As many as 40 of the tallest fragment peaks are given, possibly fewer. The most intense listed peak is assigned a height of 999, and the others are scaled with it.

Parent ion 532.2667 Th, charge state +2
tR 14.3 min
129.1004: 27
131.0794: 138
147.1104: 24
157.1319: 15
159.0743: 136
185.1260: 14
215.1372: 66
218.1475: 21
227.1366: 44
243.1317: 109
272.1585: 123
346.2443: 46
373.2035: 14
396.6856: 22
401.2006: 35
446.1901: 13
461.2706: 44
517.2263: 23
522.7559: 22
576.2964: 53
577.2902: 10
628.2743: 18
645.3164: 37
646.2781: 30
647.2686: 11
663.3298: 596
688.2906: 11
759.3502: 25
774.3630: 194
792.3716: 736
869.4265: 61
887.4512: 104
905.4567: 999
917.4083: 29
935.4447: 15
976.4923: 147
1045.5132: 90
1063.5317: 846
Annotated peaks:
mz,ion
147.11,y1 +K
218.15,y2 +A
346.24,y3 +K
461.27,y4 +D
576.30,y5 +D
663.33,y6 +S
792.37,y7 +E
396.69,y7++
905.46,y8 +L
976.49,y9 +A
159.07,b2 +SA
272.16,b3 +L
401.20,b4 +E
917.41,b9
129.10,y1-H2O
645.32,y6-H2O
774.36,y7-H2O
887.45,y8-H2O
131.08,a2
373.20,a4
157.13,internal AL-CO
185.13,internal AL
215.14,internal LE-CO
243.13,internal LE
Best hit: SALESDDKAK
Confidence in the match: 0.99
Modified residues: none
Formula: C43H74N12O19
Error: -0.4 ppm
Cleavages seen: 9 of 9
Protein match: LP18708p (nocte, Q9W2U7)
Position in protein: 1051-1060
Precursor neutral mass: 1062.519 Da
Stretches of unproven order: none

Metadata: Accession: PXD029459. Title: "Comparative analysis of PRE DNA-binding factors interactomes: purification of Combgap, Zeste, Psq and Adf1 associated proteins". The sample was obtained from Drosophila melanogaster. Sample conditions: strain: S2 cells; material: nuclear extract; extract: immunoprecipitation eluate. The digest was prepared with trypsin. The peptides were measured on Orbitrap Fusion Lumos.